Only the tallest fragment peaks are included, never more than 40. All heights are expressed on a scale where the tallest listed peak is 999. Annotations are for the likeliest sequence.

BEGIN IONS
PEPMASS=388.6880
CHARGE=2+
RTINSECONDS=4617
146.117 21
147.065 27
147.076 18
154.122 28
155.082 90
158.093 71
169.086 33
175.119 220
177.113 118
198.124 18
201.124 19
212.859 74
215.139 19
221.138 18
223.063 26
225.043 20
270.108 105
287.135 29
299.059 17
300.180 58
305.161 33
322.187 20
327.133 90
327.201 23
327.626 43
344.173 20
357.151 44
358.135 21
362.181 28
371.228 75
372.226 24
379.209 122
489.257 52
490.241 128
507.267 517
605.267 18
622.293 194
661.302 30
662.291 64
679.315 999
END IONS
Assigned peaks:
  175.119 y1 +R
  322.187 y2 +F
  379.209 y3 +G
  507.267 y4 +Q
  622.293 y5 +D
  679.315 y6 +G
  155.082 b2 +PG
  270.108 b3 +D
  158.093 y1-NH3
  305.161 y2-NH3
  362.181 y3-NH3
  489.257 y4-H2O
  490.241 y4-NH3
  605.267 y5-NH3
  661.302 y6-H2O
  662.291 y6-NH3
  358.135 int. GDQG
Proposed sequence: PGDQGFR
Assignment confidence: 0.99
Modifications: none
Theoretical neutral mass: 775.3613 Da
Precursor mass error: +0.2 ppm
Bonds covered: 6 of 6
From protein: 40S ribosomal protein S6 (CHLRE_09g400650v5, A8J1G8)
Residues: 79-85
Protein's organism: Chlamydomonas reinhardtii
Observed mass: 775.361 Da
Residues whose order the peaks leave open: none

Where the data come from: The sample originates from Chlamydomonas reinhardtii. Cell lysis, protein N-termini and lysines butyrylated with light (wild type) or heavy 13C4 (mutant) NHS-butyrate, 1:1 mixing, ArgC-like trypsin digestion, SCX N-terminal peptide enrichment, methionine oxidation; nanoLC C18, Q Exactive HF DDA top-8. Recorded for this sample: material: cells; extract: N-terminal peptides enriched by strong cation exchange; mix: wild type (light label) and metacaspase mutant (heavy label). Protein digestion was performed with trypsin. Setup: Q Exactive HF, HCD.